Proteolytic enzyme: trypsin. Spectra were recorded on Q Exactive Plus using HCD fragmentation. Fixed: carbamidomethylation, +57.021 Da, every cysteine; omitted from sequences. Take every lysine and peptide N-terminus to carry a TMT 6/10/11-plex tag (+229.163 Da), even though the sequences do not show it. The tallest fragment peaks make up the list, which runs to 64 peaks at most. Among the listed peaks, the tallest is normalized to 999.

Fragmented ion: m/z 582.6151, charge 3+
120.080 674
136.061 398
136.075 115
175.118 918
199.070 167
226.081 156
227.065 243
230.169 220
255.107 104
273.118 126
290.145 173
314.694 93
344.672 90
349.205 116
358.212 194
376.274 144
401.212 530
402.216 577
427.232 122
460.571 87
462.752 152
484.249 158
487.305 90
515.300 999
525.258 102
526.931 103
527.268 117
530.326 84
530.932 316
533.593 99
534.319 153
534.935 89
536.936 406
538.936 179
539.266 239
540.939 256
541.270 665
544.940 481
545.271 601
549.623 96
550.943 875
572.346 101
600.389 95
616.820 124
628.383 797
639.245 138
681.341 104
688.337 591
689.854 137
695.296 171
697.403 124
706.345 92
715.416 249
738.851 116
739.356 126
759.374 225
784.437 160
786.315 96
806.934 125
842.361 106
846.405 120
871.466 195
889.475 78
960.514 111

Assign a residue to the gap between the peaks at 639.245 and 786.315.
gap=147.070; residue=phenylalanine (F); residue mass=147.068

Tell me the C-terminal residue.
The residue is arginine (R).

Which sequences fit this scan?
{"GDLLSSSAFGT[Phospho]PER": "secure"}

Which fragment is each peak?
515.300 is b3, 175.118 is y1, 628.383 is b4, 120.080 is immonium F, 541.270 is y5-H3PO4, 688.337 is y6-H3PO4, 402.216 is b2, 401.212 is y3, 715.416 is b5, 759.374 is y7-H3PO4, 230.169 is whole tag, 871.466 is b7-H2O, 784.437 is b6-H2O, 484.249 is y4-H3PO4, 639.245 is y5, 697.403 is b5-H2O, 846.405 is y8-H3PO4, 960.514 is b8, 681.341 is y13-H3PO4^2, 786.315 is y6, 600.389 is a4, 344.672 is y6-H3PO4^2, 487.305 is a3, 889.475 is b7